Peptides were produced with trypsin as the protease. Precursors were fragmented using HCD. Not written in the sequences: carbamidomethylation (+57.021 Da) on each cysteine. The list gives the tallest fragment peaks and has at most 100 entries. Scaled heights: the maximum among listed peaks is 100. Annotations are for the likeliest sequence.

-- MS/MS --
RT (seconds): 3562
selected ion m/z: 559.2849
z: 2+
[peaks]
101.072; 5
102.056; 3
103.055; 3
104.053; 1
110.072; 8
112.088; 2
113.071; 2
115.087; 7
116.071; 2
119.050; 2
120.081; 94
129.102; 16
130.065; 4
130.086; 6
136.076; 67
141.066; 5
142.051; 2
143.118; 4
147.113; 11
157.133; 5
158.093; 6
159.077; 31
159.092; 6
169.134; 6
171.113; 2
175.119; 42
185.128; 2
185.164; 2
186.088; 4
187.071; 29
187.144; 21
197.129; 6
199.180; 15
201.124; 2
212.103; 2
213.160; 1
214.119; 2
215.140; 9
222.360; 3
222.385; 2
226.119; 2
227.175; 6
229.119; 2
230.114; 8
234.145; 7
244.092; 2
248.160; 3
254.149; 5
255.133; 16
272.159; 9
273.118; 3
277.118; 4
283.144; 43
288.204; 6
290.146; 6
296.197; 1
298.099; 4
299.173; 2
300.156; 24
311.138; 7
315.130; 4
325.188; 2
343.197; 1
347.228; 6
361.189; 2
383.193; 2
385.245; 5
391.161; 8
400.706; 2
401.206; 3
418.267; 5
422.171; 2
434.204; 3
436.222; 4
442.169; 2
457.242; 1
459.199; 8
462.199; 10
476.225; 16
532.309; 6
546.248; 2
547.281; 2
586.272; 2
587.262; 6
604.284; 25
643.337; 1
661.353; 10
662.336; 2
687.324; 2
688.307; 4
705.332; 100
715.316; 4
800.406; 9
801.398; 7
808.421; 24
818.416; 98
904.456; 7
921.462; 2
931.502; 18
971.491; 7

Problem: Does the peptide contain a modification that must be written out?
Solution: Yes, it has deamidation on N1.

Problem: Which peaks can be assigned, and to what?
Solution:
y1: 175.119
y2: 290.146
y3: 476.225
y4: 604.284
y5: 705.332
y6: 818.416
y7: 931.502
b2: 187.071
b3: 300.156
y1-NH3: 158.093
y2-NH3: 273.118
y3-NH3: 459.199
y4-H2O: 586.272
y4-NH3: 587.262
y5-H2O: 687.324
y5-NH3: 688.307
y6-H2O: 800.406
y6-H2O^2+: 400.706
a2: 159.077
a3: 272.159
AI-CO internal: 157.133
AI internal: 185.128
LT-CO internal: 187.144
LT-H2O internal: 197.129
IL-CO internal: 199.180
TQ-H2O internal: 212.103
LT internal: 215.140
IL internal: 227.175
TQ internal: 230.114
LTQ-H2O internal: 325.188
LTQ internal: 343.197
Imm-Q: 101.072
Imm-R-NH3: 112.088
Imm-W: 159.092

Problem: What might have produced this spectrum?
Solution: N(+0.98)AILTQWDR (0.99)